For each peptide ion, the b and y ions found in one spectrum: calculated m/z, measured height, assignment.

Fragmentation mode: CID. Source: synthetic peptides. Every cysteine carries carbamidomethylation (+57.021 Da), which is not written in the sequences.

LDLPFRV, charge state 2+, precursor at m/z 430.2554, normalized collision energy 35
229.118	250	b2
259.658	30	y4++
274.187	30	y2
316.200	340	y5++
342.202	440	b3
371.716	70	b6++
421.256	579	y3
518.309	999	y4
631.393	390	y5
742.425	20	b6
746.420	40	y6

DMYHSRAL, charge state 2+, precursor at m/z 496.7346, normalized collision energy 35
203.139	20	y2
247.075	180	b2
274.102	30	b4++
292.169	450	y5++
317.618	60	b5++
359.240	120	y3
373.701	999	y6++
395.669	320	b6++
410.138	60	b3
431.187	390	b7++
439.221	609	y7++
446.272	819	y4
547.197	190	b4
583.331	929	y5
634.229	70	b5
746.394	430	y6
790.330	90	b6
861.367	20	b7

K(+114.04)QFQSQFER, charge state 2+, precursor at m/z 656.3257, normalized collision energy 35
304.162	250	y2
371.204	220	b2
397.693	10	y6++
451.230	210	y3
471.227	20	y7++
504.749	30	b7++
518.272	210	b3
535.257	40	y8++
569.270	20	b8++
579.289	120	y4
646.331	180	b4
666.321	420	y5
733.363	50	b5
794.379	320	y6
861.421	120	b6
941.448	999	y7
1008.490	120	b7
1069.506	100	y8
1137.532	120	b8

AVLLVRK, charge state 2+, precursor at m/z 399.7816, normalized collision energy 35
147.113	30	y1
171.113	280	b2
258.187	10	y4++
284.197	220	b3
303.214	60	y2
314.729	999	y5++
326.729	10	b6++
364.263	140	y6++
402.282	130	y3
515.366	549	y4
628.450	799	y5
652.450	110	b6

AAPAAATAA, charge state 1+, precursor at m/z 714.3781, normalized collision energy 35
240.134	10	b3
311.171	30	b4
382.208	70	b5
404.214	10	y5
453.246	170	b6
554.293	350	b7
572.304	310	y7
625.330	999	b8

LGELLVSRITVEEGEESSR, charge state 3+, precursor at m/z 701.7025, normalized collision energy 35
262.151	70	y2
300.155	80	b3
332.648	20	y6++
349.183	130	y3
397.170	70	y7++
413.239	180	b4
434.766	120	b8++
461.691	80	y8++
478.226	210	y4
491.308	140	b9++
511.225	110	y9++
526.324	180	b5
541.832	400	b10++
561.749	70	y10++
591.366	170	b11++
607.268	240	y5
618.291	110	y11++
625.392	240	b6
655.888	430	b12++
664.290	999	y6
696.342	140	y12++
712.424	60	b7
720.409	320	b13++
739.858	380	y13++
748.920	150	b14++
789.392	709	y14++
793.332	410	y7
813.441	180	b15++
845.934	250	y15++
868.525	250	b8
877.962	330	b16++
902.476	220	y16++
921.478	110	b17++
922.375	589	y8
964.994	60	b18++
966.997	70	y17++
981.609	200	b9
995.508	130	y18++
1021.443	220	y9
1082.657	150	b10
1122.491	150	y10
1181.725	160	b11
1235.575	30	y11
1310.768	30	b12

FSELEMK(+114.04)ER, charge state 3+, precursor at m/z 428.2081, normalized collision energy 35
175.119	90	y1
235.108	220	b2
273.653	130	y3++
304.162	460	y2
339.174	519	y4++
364.150	70	b3
403.695	190	y5++
460.237	220	y6++
477.234	140	b4
490.231	30	b7++
524.758	490	y7++
546.299	390	y3
554.753	20	b8++
568.274	999	y8++
606.277	190	b5
677.340	200	y4
737.317	40	b6
806.383	80	y5
919.467	20	y6

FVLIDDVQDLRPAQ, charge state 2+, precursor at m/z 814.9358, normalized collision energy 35
247.144	54	b2
315.166	483	y3
360.228	64	b3
471.267	634	y4
473.312	75	b4
521.270	21	y9++
578.783	32	y10++
584.352	172	y5
588.339	75	b5
635.325	97	y11++
657.856	75	b11++
691.867	161	y12++
699.378	279	y6
703.366	97	b6
706.383	183	b12++
741.901	140	b13++
802.435	150	b7
827.437	193	y7
926.505	64	y8
930.493	107	b8
1041.532	107	y9
1045.520	118	b9
1156.559	236	y10
1158.604	322	b10
1269.643	54	y11
1314.705	999	b11
1382.727	43	y12
1411.758	21	b12
1482.795	21	b13

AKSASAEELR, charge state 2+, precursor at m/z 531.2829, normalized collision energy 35
175.119	40	y1
200.139	150	b2
287.171	50	b3
288.203	200	y2
358.208	50	b4
417.246	50	y3
431.717	20	y8++
445.241	50	b5
495.764	120	y9++
516.278	70	b6
546.288	60	y4
617.325	110	y5
645.320	30	b7
704.357	250	y6
774.363	140	b8
775.394	280	y7
862.427	999	y8
887.447	50	b9

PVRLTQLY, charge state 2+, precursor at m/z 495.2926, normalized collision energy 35
182.081	220	y1
197.128	30	b2
295.165	250	y2
348.214	470	b6++
353.230	100	b3
397.232	50	y6++
404.756	999	b7++
423.224	40	y3
466.314	80	b4
524.271	20	y4
567.361	130	b5
637.356	40	y5
695.420	629	b6
793.457	90	y6
808.504	509	b7
892.525	20	y7